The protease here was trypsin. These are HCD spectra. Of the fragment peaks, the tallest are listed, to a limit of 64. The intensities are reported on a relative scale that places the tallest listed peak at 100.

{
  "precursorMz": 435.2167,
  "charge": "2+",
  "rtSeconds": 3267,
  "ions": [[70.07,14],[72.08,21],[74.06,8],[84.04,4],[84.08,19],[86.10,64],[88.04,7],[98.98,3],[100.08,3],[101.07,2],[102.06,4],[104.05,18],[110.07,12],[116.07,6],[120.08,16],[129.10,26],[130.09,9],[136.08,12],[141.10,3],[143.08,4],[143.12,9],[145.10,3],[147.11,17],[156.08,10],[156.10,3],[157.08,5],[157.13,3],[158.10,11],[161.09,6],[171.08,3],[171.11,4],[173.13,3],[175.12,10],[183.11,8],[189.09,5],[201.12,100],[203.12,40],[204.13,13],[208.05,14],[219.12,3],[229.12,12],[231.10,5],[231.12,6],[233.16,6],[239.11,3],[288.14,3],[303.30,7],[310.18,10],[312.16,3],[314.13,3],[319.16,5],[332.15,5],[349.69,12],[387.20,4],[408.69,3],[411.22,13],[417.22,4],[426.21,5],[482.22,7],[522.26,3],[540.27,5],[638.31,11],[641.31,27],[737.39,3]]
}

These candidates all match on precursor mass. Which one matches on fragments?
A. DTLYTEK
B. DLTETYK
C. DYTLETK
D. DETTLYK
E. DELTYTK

B, sequence DLTETYK. Matched b and y ions by option: 2 for A, 6 for B, 1 for C, 2 for D and 2 for E.

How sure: 0.99
Peak annotations:
147.11  y1
310.18  y2
411.22  y3
540.27  y4
641.31  y5
229.12  b2
129.10  y1-H2O
130.09  y1-NH3
522.26  y4-H2O
312.16  b3-H2O
88.04  a1
201.12  a2
426.21  prec-H2O²⁺
231.10  int(TE)
314.13  int(TET-H2O)
332.15  int(TET)
74.06  Imm-T
84.04  Imm-E-H2O
84.08  Imm-K-NH3
86.10  Imm-L/I
102.06  Imm-E
136.08  Imm-Y